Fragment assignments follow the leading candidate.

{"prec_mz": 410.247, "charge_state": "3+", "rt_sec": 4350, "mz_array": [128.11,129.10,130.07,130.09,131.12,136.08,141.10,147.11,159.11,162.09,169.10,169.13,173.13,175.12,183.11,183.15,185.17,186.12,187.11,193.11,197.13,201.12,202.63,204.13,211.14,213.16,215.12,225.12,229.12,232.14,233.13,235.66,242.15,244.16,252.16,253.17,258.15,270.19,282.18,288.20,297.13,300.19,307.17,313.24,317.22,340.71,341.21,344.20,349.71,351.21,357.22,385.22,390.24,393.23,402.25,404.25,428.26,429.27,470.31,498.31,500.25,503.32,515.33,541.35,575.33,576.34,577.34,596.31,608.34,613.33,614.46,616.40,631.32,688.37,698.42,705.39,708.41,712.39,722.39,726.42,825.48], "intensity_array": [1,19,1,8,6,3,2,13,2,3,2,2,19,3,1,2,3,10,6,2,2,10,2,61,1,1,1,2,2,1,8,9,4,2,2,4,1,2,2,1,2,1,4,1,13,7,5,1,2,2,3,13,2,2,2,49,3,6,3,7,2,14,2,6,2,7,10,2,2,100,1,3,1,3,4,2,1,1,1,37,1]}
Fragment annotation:
| m/z | ion |
|---|---|
| 147.11 | y1 +K |
| 204.13 | y2 +G |
| 317.22 | y3 +I |
| 159.11 | y3²⁺ |
| 404.25 | y4 +S |
| 202.63 | y4²⁺ |
| 503.32 | y5 +V |
| 252.16 | y5²⁺ |
| 616.40 | y6 +L |
| 270.19 | b2 +LR |
| 385.22 | b3 +D |
| 193.11 | b3²⁺ |
| 498.31 | b4 +I |
| 613.33 | b5 +D |
| 307.17 | b5²⁺ |
| 726.42 | b6 +L |
| 825.48 | b7 +V |
| 129.10 | y1-H2O |
| 130.09 | y1-NH3 |
| 186.12 | y2-H2O |
| 187.11 | y2-NH3 |
| 300.19 | y3-NH3 |
| 253.17 | b2-NH3 |
| 596.31 | b5-NH3 |
| 708.41 | b6-H2O |
| 357.22 | a3 |
| 470.31 | a4 |
| 698.42 | a6 |
| 173.13 | int(SI-CO) |
| 183.11 | int(SI-H2O) |
| 185.17 | int(LV-CO) |
| 201.12 | int(SI) |
| 213.16 | int(LV) |
| 229.12 | int(DI) |
| 258.15 | int(SIG) |
| 500.25 | int(RDID) |
Assignment: LRDIDLVSIGK
Probability: 0.99
Modified residues: none; Chemical formula: C54H97N15O17; Backbone bonds with an ion: 9 of 10; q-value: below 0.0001; Order not shown by the fragments: L1-R2

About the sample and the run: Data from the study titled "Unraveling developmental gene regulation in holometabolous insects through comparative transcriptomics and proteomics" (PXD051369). organism=Bombyx mori. Conditions of this sample: material: whole animal; time: pupa, day 3 post-pupation; stage: pupa. Proteolysis: trypsin. Acquisition: HCD on Orbitrap Exploris 480.